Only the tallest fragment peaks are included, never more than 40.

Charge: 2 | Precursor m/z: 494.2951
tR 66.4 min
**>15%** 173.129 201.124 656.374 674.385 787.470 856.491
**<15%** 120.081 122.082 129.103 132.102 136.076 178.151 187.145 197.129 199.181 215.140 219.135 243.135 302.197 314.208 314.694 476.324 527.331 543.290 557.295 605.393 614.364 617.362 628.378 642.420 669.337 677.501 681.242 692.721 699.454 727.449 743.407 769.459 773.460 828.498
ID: SLLGRSLEL
Match confidence: high, 95%
Other candidates: LSLGSRLEL - very low, 5%
PTMs: none
Elemental formula: C43H78N12O14
Precursor mass error: -0.4 ppm
Intensity explained: 82%
Bond coverage: 7 of 8
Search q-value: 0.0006
Protein match: Striatin-4 (STRN4, Q9NRL3)
Observed mass: 986.576 Da
Order taken from the database: S1-L2
Identified fragments, assuming the first: 132.102 is y1, 173.129 is a2, 201.124 is b2, 243.135 is y2-H2O, 314.208 is b3, 527.331 is b5, 614.364 is b6, 617.362 is y5, 656.374 is y6-H2O, 674.385 is y6, 699.454 is a7, 727.449 is b7, 769.459 is y7-H2O, 787.470 is y7, 828.498 is a8, 856.491 is b8

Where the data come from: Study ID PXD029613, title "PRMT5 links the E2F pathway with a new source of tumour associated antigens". The sample analysed here came from Homo sapiens. Recorded for this sample: strain: HCT116; material: colon cancer cells. Sample preparation did not include digestion with a protease. The spectra were recorded on Orbitrap Fusion Lumos.